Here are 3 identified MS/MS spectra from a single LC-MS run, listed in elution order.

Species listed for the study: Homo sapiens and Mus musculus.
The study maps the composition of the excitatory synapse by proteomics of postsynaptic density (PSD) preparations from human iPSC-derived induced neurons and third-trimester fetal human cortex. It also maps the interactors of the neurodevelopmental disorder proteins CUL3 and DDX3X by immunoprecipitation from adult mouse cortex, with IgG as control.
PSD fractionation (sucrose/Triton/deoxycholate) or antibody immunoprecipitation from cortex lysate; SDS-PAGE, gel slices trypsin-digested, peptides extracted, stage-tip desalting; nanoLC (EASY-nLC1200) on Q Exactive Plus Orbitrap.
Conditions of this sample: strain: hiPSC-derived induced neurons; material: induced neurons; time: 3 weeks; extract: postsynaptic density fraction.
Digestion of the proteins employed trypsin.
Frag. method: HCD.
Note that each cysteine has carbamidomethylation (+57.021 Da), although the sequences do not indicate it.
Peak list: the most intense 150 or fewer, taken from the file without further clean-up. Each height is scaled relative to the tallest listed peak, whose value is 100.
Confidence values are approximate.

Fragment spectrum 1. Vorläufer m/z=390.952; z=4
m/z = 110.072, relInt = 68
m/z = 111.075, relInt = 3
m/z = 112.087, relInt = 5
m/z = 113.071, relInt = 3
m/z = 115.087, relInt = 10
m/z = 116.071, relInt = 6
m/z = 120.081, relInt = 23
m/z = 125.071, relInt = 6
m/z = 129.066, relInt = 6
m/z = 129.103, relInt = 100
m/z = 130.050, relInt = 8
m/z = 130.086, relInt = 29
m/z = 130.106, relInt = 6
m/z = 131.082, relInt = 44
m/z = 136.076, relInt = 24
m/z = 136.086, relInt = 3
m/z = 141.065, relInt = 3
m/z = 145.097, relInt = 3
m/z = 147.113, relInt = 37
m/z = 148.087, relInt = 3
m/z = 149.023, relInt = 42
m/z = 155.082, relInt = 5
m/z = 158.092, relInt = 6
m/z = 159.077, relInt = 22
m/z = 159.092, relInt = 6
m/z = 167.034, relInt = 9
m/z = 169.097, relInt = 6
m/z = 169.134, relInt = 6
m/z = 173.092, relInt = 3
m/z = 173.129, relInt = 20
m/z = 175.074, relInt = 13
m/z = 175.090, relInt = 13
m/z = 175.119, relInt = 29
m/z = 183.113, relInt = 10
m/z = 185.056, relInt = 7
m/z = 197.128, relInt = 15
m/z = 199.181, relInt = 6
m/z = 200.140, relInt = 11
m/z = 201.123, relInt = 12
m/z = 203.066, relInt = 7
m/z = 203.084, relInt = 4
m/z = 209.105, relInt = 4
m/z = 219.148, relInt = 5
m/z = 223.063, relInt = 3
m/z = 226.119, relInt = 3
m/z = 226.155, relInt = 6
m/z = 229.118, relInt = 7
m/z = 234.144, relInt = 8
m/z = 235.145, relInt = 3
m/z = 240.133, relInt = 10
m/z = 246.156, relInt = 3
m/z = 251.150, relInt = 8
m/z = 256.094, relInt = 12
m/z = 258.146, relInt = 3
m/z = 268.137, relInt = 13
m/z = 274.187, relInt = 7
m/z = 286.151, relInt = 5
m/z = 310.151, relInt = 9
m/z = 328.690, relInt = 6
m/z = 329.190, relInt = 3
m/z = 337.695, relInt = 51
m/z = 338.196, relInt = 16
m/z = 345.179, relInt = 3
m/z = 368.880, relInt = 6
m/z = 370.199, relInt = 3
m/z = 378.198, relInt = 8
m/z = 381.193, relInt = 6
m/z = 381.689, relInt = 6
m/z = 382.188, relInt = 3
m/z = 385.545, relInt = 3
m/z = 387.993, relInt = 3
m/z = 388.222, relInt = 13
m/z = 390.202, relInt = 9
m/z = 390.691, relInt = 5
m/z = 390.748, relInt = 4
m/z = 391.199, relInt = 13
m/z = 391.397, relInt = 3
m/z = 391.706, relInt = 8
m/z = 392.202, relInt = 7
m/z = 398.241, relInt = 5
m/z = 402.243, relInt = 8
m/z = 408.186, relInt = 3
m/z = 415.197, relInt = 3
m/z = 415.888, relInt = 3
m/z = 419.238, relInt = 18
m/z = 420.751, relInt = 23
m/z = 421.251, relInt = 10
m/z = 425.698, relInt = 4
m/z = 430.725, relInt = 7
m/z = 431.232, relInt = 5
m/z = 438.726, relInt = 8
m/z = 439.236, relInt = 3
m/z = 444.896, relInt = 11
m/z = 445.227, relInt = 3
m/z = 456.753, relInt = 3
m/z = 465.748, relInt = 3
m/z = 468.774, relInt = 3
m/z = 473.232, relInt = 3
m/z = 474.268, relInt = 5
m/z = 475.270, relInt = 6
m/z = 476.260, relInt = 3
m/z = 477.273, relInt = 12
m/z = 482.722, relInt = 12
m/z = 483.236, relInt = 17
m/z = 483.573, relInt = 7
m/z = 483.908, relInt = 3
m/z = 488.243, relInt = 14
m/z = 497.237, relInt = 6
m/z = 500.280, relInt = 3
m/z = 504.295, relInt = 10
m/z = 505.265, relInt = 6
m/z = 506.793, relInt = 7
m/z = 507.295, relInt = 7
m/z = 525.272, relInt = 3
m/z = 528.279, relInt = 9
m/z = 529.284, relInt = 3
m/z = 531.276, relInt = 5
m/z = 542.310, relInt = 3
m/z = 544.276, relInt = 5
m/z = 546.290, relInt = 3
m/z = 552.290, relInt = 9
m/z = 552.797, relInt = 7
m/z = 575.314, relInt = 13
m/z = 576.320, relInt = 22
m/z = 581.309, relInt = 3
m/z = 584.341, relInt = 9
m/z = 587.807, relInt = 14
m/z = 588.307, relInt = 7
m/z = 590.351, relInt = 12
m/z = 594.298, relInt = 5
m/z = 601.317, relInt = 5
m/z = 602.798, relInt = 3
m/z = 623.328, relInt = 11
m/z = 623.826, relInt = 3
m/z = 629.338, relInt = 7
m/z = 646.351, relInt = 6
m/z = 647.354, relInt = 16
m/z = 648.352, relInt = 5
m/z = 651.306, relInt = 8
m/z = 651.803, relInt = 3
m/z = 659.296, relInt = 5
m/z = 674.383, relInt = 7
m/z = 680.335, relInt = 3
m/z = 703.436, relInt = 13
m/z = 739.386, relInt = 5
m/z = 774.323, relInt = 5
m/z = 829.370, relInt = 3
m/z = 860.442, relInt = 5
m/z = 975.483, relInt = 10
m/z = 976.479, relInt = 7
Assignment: LDSAAKDADERIEK
Reliability: confident, 99%
Also possible: none
Modifications: none | Molecular formula: C64H109N19O26 | Bonds covered: 9 of 13
What each peak is: {"129.103": "y1-H2O+", "337.695": "y5++", "147.113": "y1+", "130.086": "y1-NH3+", "483.236": "y13+++", "338.196": "y5++ 13C", "488.243": "y8++", "587.807": "y10++", "201.123": "a2+", "444.896": "y12+++", "623.328": "y11++", "975.483": "y8+", "528.279": "ERIE internal", "552.290": "y9++", "588.307": "y10++ 13C", "552.797": "y9++ 13C", "483.573": "y13+++ 13C", "229.118": "b2+", "976.479": "y8+ 13C", "674.383": "y5+", "430.725": "y7++", "130.106": "y1-H2O+ 13C", "328.690": "y5-H2O++", "112.087": "imm. R-NH3", "860.442": "y7+", "415.888": "y11+++", "258.146": "y2-H2O+", "445.227": "y12+++ 13C", "329.190": "y5-H2O++ 13C", "623.826": "y11++ 13C", "483.908": "y13+++ 13C2", "529.284": "ERIE internal 13C"}

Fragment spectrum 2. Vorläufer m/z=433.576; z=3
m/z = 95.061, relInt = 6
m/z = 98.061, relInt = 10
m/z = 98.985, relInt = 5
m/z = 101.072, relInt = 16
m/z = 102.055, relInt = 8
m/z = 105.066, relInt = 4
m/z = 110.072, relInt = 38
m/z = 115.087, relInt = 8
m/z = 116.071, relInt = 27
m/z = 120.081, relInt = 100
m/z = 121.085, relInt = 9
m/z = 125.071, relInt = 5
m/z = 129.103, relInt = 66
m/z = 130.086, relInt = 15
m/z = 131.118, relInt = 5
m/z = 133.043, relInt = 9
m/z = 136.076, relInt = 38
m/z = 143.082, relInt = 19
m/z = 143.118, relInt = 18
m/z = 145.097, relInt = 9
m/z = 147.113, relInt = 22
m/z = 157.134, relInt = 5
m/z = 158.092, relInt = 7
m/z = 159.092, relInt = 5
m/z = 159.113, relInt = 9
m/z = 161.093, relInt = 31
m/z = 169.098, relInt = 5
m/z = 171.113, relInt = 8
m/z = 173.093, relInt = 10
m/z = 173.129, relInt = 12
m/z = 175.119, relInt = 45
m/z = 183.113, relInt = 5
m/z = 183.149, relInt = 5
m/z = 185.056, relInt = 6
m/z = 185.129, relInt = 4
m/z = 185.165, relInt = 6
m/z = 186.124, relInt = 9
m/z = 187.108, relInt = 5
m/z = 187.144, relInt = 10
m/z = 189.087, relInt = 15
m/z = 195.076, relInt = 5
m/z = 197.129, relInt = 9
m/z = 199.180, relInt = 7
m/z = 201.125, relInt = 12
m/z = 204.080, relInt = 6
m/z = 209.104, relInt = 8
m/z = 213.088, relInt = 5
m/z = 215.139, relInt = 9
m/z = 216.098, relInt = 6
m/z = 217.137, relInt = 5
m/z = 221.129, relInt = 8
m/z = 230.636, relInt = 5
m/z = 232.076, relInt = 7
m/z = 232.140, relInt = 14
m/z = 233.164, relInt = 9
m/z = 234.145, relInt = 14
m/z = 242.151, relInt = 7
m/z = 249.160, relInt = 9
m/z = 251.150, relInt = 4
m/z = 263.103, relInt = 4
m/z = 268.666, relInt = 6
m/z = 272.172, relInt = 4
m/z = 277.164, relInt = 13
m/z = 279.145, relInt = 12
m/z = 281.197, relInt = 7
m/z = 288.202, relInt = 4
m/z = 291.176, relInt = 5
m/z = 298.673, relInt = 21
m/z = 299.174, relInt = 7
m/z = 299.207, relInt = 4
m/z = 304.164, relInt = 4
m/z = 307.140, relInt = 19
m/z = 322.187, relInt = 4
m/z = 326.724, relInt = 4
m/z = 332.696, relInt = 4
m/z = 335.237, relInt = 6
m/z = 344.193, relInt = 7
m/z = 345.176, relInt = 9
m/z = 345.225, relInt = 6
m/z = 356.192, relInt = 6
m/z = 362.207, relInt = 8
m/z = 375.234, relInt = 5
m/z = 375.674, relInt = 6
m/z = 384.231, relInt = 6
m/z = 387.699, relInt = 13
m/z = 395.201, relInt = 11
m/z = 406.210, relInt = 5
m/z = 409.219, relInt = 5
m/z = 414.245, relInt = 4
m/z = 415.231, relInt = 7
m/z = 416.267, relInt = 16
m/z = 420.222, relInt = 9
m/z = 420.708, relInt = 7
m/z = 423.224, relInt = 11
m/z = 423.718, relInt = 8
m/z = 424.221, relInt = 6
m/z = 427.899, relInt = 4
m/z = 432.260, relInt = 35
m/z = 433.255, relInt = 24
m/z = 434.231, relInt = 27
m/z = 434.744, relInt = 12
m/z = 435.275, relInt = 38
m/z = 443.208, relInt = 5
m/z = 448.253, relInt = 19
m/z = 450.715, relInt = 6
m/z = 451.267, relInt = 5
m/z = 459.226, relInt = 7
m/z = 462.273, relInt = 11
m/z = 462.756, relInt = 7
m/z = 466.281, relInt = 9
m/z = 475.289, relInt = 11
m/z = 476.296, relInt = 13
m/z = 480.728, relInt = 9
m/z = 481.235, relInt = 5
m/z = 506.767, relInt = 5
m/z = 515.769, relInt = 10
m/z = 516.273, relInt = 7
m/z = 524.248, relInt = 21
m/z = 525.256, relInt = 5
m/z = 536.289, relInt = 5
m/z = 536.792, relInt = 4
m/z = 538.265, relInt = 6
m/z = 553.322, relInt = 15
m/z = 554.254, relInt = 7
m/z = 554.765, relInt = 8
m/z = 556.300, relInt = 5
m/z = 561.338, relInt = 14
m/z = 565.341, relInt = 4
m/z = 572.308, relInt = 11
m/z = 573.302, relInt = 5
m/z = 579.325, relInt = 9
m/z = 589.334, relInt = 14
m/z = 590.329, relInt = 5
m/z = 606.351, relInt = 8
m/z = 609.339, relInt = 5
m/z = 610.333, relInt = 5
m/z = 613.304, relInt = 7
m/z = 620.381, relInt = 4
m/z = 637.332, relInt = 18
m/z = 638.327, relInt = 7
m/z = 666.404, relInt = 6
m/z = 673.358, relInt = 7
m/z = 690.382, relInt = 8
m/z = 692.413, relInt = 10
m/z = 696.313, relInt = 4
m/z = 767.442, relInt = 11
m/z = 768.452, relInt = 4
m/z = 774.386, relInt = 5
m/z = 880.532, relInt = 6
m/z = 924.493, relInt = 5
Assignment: GKLYFTNLQSK
Reliability: confident, 99%
Also possible: none
Modifications: none | Molecular formula: C60H95N15O17 | Bonds covered: 9 of 10
What each peak is: {"120.081": "imm. F", "129.103": "y1-H2O+", "136.076": "imm. Y", "147.113": "y1+", "101.072": "imm. Q", "130.086": "y1-NH3+", "234.145": "y2+", "589.334": "y5+", "572.308": "y5-NH3+", "475.289": "y4+", "462.273": "b4+", "173.093": "y3-NH3++", "121.085": "imm. F 13C", "186.124": "b2+", "345.176": "y3-NH3+", "362.207": "y3+", "690.382": "y6+", "673.358": "y6-NH3+", "344.193": "y3-H2O+", "281.197": "b3-H2O+", "356.192": "NLQ internal", "609.339": "b5+", "169.098": "b2-NH3+", "299.207": "b3+", "427.899": "p-NH3+++"}

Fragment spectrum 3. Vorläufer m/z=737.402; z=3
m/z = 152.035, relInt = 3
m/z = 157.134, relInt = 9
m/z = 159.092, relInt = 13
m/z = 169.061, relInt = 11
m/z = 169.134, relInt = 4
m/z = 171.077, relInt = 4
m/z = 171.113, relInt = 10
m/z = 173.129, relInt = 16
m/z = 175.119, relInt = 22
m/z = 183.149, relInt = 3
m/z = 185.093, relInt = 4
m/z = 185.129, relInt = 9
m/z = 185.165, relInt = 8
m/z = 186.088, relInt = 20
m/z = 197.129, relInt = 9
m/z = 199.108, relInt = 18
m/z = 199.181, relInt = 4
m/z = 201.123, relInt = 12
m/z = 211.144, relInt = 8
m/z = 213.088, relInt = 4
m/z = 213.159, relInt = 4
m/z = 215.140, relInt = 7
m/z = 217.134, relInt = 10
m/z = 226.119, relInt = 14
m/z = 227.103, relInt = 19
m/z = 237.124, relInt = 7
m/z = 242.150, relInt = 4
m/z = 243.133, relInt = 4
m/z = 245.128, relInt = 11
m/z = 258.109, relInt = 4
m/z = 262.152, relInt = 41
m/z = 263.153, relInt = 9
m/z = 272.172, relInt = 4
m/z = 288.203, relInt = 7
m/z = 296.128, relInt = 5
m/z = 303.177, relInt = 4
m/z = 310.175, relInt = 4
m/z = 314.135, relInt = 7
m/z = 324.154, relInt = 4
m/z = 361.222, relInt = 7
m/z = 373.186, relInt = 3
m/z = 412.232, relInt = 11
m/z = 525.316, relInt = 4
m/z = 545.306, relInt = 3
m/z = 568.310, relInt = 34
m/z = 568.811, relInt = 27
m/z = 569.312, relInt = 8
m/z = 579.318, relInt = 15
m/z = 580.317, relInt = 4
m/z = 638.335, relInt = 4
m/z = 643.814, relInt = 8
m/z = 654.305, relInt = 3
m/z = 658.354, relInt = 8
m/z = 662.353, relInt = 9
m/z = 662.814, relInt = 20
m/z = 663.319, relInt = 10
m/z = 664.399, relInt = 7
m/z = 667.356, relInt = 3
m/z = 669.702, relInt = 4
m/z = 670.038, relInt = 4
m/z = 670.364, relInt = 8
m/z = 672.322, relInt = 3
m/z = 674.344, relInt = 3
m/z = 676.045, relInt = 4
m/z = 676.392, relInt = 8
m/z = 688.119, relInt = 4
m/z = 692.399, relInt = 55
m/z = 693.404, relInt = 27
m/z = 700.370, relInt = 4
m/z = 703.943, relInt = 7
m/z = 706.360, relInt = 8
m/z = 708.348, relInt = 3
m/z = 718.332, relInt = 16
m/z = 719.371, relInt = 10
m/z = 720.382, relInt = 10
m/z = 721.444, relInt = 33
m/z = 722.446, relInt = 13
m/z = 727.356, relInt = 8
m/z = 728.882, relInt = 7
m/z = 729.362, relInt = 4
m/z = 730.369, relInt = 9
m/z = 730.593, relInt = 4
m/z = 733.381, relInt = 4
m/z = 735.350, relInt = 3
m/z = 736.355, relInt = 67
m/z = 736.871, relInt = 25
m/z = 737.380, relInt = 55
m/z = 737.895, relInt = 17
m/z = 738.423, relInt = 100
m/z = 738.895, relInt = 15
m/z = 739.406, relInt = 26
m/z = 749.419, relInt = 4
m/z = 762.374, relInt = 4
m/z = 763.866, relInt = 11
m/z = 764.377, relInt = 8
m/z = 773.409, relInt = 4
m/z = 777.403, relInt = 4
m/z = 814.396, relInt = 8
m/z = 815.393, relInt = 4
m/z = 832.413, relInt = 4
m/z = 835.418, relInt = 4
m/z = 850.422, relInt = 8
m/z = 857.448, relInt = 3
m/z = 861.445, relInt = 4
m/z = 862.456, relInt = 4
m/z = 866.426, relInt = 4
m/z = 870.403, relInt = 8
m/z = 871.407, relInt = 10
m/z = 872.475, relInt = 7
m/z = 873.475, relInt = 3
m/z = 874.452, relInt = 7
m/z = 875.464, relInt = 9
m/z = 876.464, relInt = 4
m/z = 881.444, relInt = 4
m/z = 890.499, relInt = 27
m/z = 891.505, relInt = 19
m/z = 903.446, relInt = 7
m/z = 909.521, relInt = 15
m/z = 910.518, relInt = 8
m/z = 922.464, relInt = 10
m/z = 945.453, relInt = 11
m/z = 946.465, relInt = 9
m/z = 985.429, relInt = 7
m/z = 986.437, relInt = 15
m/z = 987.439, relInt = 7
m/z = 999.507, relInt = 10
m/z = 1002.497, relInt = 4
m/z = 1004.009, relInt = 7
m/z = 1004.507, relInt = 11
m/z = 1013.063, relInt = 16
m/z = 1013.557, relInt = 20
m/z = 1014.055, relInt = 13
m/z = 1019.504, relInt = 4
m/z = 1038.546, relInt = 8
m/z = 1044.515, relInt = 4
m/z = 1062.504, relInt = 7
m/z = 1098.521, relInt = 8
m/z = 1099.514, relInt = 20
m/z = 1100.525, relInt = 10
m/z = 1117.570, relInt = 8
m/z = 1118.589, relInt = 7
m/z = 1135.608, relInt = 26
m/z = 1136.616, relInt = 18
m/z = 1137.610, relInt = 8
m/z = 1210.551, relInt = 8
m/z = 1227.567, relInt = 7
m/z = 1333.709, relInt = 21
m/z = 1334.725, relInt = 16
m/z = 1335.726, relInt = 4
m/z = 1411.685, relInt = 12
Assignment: GQPPELAALPTPESTPVLHQK
Reliability: fairly confident, 90%
Also possible: none
Modifications: none | Molecular formula: C99H160N26O31 | Bonds covered: 8 of 20
What each peak is: {"568.310": "y10++", "721.444": "y6+", "568.811": "y10++ 13C", "1135.608": "y10+", "1333.709": "y12+", "1013.557": "y19++ 13C", "186.088": "b2+", "1136.616": "y10+ 13C", "1013.063": "y19++", "909.521": "y8+", "579.318": "PPELAA internal", "722.446": "y6+ 13C", "1014.055": "y19++ 13C2", "412.232": "y3+", "169.061": "b2-NH3+", "569.312": "y10++ 13C2", "910.518": "y8+ 13C", "1137.610": "y10+ 13C2", "658.354": "y12-H2O++", "1038.546": "y9+", "314.135": "PES internal", "361.222": "y6++", "1118.589": "y10-NH3+", "580.317": "PPELAA internal 13C", "525.316": "y4+", "324.154": "PPE internal", "667.356": "y12++"}